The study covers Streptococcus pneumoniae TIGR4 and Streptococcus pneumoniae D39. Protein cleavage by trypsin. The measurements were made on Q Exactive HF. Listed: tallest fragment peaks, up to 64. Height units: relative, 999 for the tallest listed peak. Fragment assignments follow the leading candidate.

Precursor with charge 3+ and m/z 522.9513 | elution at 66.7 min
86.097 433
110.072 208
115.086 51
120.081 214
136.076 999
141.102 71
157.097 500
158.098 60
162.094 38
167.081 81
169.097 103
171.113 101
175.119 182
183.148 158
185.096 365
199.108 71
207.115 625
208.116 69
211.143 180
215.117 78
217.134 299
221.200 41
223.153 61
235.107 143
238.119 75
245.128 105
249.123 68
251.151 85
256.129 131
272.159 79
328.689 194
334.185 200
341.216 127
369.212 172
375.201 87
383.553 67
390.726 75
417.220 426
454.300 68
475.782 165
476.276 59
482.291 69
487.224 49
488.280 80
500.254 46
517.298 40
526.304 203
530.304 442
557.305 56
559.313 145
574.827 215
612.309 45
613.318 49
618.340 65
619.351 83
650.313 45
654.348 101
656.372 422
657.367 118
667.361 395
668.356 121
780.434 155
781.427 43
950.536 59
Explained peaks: y1 +R = 175.119, y4 +GNA = 417.220, y5 +I = 530.304, y6 +H = 667.361, y6 2+ = 334.185, y7 2+ +L = 390.726, y9 2+ +GL = 475.782, y10 2+ +T = 526.304, y11 2+ +P = 574.827, y12 2+ +S = 618.340, b2 +YA = 235.107, y10-H2O 2+ = 517.298, a2 = 207.115, internal AP-CO = 141.102, internal AP = 169.097, internal GL = 171.113, internal PT = 199.108, internal LH-CO = 223.153, internal APS-H2O = 238.119, internal LH = 251.151, internal APS = 256.129, internal TGL = 272.159, internal PTGL = 369.212, internal PTGLLH = 619.351, L/I immonium = 86.097, H immonium = 110.072, Y immonium = 136.076, a2 M+1 = 208.116
Putative peptide: YAPSPTGLLHIGNAR, 99%
Share of listed intensity explained: 57%
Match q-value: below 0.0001
Protein: Glutamate--tRNA ligase (gltX, Q04IA3)
Location: 9-23
Measured neutral mass: 1565.832 Da
Order not shown by the fragments: Y1-A2, G7-L8, G12-A14